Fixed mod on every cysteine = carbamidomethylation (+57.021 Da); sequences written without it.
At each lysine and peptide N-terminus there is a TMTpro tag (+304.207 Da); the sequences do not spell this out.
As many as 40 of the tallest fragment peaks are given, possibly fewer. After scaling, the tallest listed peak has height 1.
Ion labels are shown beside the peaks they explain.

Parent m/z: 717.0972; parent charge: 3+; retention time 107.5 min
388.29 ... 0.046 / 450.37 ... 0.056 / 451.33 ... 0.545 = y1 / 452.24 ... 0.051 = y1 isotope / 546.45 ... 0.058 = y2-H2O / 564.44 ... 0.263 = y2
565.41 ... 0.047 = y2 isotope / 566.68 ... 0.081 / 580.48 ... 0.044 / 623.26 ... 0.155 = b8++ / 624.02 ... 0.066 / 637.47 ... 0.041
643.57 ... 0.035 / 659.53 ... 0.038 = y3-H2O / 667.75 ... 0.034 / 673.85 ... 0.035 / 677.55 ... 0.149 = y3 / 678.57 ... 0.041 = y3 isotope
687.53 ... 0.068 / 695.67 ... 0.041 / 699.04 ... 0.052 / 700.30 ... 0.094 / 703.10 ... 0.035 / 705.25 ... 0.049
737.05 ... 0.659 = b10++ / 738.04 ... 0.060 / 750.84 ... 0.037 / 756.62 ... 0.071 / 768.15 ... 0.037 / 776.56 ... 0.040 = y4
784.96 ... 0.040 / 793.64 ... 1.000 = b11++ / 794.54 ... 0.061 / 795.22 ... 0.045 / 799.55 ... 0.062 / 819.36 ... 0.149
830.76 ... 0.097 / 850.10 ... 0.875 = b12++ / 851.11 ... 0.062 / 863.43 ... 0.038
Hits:
1. TTSDYFLLQVLLK [fairly confident, 90%]
Chemical formula: C89[13C]14H167N17[15N]4O27 | Error: +0.3 ppm | Intensity explained: 72% | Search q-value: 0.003 | Protein match: SUMO-activating enzyme subunit 1 (SAE1, Q9UBE0) | Position in protein: 236-248 | Taxon: Homo sapiens | Order not shown by the fragments: T1-L8

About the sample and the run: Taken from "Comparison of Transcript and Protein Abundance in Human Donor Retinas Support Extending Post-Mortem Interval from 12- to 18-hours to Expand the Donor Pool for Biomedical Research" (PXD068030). In terms of species, the sample is from Homo sapiens. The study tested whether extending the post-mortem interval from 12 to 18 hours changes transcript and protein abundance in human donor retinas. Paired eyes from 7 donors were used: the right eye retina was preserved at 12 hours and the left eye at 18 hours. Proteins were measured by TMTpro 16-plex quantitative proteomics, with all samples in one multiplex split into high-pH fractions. Enzyme: trypsin. Setup: Orbitrap Eclipse, CID. The fragment scans are low resolution (about ±0.5 m/z).